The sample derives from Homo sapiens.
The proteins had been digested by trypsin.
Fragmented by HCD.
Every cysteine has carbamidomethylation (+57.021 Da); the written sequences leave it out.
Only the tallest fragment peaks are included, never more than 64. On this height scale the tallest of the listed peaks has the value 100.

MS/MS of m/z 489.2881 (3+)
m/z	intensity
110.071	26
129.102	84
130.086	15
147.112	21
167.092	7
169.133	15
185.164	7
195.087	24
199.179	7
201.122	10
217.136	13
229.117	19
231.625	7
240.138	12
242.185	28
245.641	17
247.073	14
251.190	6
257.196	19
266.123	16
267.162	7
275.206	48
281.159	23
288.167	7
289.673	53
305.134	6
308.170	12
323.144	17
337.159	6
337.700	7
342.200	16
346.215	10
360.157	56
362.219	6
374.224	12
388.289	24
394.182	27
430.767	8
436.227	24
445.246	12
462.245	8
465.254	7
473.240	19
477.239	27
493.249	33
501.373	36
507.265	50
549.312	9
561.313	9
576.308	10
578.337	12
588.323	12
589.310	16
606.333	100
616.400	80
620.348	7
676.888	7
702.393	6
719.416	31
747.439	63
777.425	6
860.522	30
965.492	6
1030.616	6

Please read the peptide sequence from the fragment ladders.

In neutral form, the 3+ precursor at m/z 489.2881 has a mass of 1464.842 Da.

y ladder (C-terminus first), start = water + proton (19.018):
y1 147.112: +128.094 = K
y2 275.206: +128.094 = K
y3 388.289: +113.083 = L/I
y4 501.373: +113.084 = L/I
y5 616.400: +115.027 = D
y6 747.439: +131.039 = M
y7 860.522: +113.083 = L/I
Whole peptide (MH+) minus the last y ion: 605.33 = a gap that this step does not resolve

b series, reading in from the N-terminus, initial value a proton (1.007):
b? 308.170: +307.163 = a gap that this step does not resolve
b? 436.227: +128.057 = Q
b? 507.265: +71.038 = A
b? 606.333: +99.068 = V
b? 719.416: +113.083 = L/I

From these steps alone: (307.163 Da)QAVLMDLLKK. L = Leu or Ile.

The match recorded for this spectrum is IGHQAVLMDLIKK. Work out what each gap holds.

Gap 307.163 -> IGH (307.164)
Peptide mass: 1464.849 Da (calculated).

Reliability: very strong
Peak identities:
b6: 606.333
y1-H2O: 129.102
y5: 616.400
y6: 747.439
internal LMD: 360.157
b5: 507.265
y2: 275.206
y4: 501.373
b7: 719.416
y7: 860.522
internal IK: 242.185
internal GHQA: 394.182
Imm-H: 110.071
y3: 388.289
b4: 436.227
internal GH: 195.087
y1: 147.112
y2-H2O: 257.196
internal LMDL: 473.240
internal DL: 229.117
internal GHQ: 323.144
internal DLI: 342.200
internal HQ: 266.123
b6-NH3: 589.310
y1-NH3: 130.086
internal MD: 247.073
b3: 308.170
a6: 578.337
y6++: 374.224
b6-H2O: 588.323
internal DL-CO: 201.122
y7++: 430.767
y12++: 676.888
internal GH-CO: 167.092
y4++: 251.190
internal HQA: 337.159
b7-NH3: 702.393